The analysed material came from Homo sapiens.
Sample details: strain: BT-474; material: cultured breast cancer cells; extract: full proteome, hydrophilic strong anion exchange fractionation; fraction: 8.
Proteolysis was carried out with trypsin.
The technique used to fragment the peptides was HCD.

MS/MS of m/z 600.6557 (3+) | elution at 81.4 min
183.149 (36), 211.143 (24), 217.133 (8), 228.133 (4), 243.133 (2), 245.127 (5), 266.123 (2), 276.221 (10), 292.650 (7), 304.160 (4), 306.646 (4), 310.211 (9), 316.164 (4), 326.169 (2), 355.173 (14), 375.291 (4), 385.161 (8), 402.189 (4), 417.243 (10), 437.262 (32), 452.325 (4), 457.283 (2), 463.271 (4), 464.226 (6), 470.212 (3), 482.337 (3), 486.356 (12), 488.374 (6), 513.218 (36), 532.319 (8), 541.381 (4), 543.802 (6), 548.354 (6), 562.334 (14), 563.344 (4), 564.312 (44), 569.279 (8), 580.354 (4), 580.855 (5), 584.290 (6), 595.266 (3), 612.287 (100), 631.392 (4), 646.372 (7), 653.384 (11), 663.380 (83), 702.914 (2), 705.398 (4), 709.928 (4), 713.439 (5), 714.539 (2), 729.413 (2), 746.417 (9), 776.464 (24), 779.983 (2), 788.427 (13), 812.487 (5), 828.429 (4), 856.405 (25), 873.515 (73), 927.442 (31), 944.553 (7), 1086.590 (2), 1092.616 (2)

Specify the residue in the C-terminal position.
R, that is, arginine.

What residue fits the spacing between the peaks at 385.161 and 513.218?
It works out to 128.057, which fits glutamine (Q) (residue mass 128.059).

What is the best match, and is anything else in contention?
[Carbamyl]-GFHQVPFAPIVFIER
Confidence: 0.99
Alternatives: none found

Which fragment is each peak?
{"y2": 304.160, "y3": 417.243, "y4": 564.312, "y5": 663.380, "y6": 776.464, "y7": 873.515, "y7^2": 437.262, "y8": 944.553, "b3": 385.161, "b4": 513.218, "b5": 612.287, "b5^2": 306.646, "b6^2": 355.173, "b7": 856.405, "b8": 927.442, "b8^2": 464.226, "b5-NH3": 595.266, "a5": 584.290, "internal-PI-CO": 183.149, "internal-PI": 211.143, "internal-PF-CO": 217.133, "internal-QV": 228.133, "internal-IE": 243.133, "internal-PF": 245.127, "internal-HQ": 266.123, "internal-PIV": 310.211, "internal-PFA": 316.164, "internal-PIVF": 457.283}

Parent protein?
Glutamine--tRNA ligase (QARS1, P47897), residues 602 to 616.

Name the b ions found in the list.
b3, b4, b5, b6, b7 and b8.